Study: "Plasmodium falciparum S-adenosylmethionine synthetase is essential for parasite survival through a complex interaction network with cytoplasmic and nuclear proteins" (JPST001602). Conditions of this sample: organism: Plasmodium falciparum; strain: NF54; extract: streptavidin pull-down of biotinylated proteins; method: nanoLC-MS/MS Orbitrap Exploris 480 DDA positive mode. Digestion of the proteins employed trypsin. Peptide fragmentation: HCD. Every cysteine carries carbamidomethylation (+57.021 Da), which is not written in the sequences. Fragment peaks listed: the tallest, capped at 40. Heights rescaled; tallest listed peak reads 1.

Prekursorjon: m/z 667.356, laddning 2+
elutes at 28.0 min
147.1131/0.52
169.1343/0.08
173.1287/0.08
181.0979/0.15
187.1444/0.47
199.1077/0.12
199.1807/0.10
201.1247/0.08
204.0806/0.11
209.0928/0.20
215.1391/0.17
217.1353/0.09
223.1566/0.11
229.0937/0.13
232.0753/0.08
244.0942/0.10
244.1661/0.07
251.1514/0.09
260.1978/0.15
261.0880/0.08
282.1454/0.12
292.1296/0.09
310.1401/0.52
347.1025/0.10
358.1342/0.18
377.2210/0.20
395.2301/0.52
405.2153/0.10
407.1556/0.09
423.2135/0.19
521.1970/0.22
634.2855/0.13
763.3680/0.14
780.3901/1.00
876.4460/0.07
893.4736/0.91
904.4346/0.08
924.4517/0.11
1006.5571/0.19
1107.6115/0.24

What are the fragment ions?
y1 +K = 147.1131, y2 +I = 260.1978, y6 = 780.3901, y7 +I = 893.4736, y8 +L = 1006.5571, y9 +T = 1107.6115, y6-NH3 = 763.3680, y7-NH3 = 876.4460, b2-H2O = 209.0928, b3-H2O = 310.1401, a2 = 199.1077, internal TL-CO = 187.1444, internal TL = 215.1391, internal NN = 229.0937, internal NE = 244.0942, internal NNE = 358.1342, internal NEY = 407.1556, internal NNEY = 521.1970

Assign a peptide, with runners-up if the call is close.
EPTLINNEYIK
Reliability: 0.99
Lower-ranked matches: -